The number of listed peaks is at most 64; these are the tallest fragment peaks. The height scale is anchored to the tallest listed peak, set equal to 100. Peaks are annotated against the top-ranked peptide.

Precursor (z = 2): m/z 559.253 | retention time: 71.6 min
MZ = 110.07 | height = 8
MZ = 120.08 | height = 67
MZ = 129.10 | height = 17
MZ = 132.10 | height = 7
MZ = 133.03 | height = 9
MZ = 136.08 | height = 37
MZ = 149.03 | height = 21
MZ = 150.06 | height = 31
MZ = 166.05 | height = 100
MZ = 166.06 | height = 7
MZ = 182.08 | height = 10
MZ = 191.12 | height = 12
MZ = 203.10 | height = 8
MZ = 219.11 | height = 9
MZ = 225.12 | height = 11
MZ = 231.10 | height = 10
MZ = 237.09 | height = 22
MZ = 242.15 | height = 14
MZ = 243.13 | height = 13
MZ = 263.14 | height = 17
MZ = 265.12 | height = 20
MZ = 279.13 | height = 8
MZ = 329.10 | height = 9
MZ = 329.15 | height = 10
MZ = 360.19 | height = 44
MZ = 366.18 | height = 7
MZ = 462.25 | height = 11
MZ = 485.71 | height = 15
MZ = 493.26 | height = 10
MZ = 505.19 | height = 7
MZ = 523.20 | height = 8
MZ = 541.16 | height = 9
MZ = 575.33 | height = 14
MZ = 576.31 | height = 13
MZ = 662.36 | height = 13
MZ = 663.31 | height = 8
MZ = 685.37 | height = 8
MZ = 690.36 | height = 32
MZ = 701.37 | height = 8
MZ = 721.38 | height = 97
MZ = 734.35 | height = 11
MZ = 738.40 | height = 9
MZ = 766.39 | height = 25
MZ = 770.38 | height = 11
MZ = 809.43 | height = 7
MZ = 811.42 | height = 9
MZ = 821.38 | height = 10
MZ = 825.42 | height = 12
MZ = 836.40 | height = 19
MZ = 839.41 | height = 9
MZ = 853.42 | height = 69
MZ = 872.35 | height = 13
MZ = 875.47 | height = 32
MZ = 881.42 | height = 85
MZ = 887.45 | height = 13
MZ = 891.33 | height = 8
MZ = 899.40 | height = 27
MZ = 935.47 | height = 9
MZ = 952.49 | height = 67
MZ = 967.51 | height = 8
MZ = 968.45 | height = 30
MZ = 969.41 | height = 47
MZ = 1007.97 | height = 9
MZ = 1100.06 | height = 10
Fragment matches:
881.42,b7
853.42,a7
120.08,imm F
136.08,imm Y
150.06,y1
968.45,b8
899.40,y7
766.39,b6
237.09,y2
191.12,a2
738.40,a6
219.11,b2
Best match: FADRLYDSM (confidence 99%)
Monoisotopic mass: 1116.4910 Da; Matched intensity: 32%; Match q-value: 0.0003; Organism: Homo sapiens; Residues whose order the peaks leave open: F1-A2, D3-Y6

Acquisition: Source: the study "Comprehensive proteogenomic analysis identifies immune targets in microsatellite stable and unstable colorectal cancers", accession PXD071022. The sample was sourced from Homo sapiens. Sample conditions: material: primary tumor tissue (rectum); clinical group: rectum adenocarcinoma; extract: HLA class I peptides (W6/32 immunoprecipitation). The workflow contained no protease digestion step. Acquisition instrument: Orbitrap Ascend.